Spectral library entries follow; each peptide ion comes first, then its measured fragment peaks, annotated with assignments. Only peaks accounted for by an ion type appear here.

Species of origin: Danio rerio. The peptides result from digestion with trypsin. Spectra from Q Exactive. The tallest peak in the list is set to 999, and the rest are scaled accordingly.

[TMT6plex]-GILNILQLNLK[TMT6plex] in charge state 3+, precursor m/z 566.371
230.170 181 cleaved tag
376.276 275 y1+
400.275 55 b2+
489.362 57 y2+
513.360 170 b3+
603.404 150 y3+
627.403 999 b4+
712.491 88 a5+
740.489 308 b5+
Chance of being right: 0.99

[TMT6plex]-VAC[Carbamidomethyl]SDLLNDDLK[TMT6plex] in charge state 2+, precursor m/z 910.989
230.170 999 cleaved tag
301.244 260 a1+
329.239 225 b1+
376.276 348 y1+
400.276 150 b2+
489.360 302 y2+
532.313 52 a3+
560.306 83 b3+
604.389 142 y3+
762.366 344 b5+
1332.629 76 b10+
Chance of being right: 0.99

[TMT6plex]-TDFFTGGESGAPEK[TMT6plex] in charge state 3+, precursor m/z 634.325
102.056 129 immonium E
120.081 390 immonium F
159.077 79 int TG
187.072 81 int GE
216.097 43 int TGG
230.170 999 cleaved tag
244.093 39 int GGE
301.690 237 y3++
331.219 65 b1+
376.276 823 y1+
446.245 531 b2+
505.319 457 y2+
565.318 119 a3+
593.314 560 b3+
602.371 814 y3+
673.411 36 y4+
712.386 151 a4+
740.382 397 b4+
823.419 67 b5-H2O+
841.430 176 b5+
898.450 171 b6+
955.473 175 b7+
Chance of being right: 0.99

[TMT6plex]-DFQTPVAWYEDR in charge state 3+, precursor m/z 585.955
120.081 273 immonium F
136.076 261 immonium Y
158.093 93 y1-NH3+
159.092 405 immonium W
175.119 634 y1+
230.129 99 int AW-CO
230.171 630 cleaved tag
258.124 123 int AW
273.119 83 y2-NH3+
290.146 344 y2+
345.198 637 b1+
464.271 382 a2+
492.266 786 b2+
582.253 260 y4+
592.330 349 a3+
620.324 999 b3+
693.376 137 a4+
703.362 387 b4-H2O+
721.371 389 b4+
768.333 102 y5+
839.366 296 y6+
938.431 107 y7+
1035.489 93 y8+
Chance of being right: 0.99

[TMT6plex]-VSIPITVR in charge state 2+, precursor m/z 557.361
112.087 24 immonium R-NH3
158.092 109 y1-NH3+
175.119 356 y1+
230.170 999 cleaved tag
274.187 24 y2+
294.182 63 int PIT-H2O
301.244 203 a1+
312.192 103 int PIT
329.239 257 b1+
358.209 57 y3-NH3+
416.271 277 b2+
501.360 109 a3+
511.344 55 b3-H2O+
529.355 387 b3+
568.345 68 y5-NH3+
585.374 84 y5+
739.491 74 b5+
785.488 119 y7+
840.542 25 b6+
Chance of being right: 0.99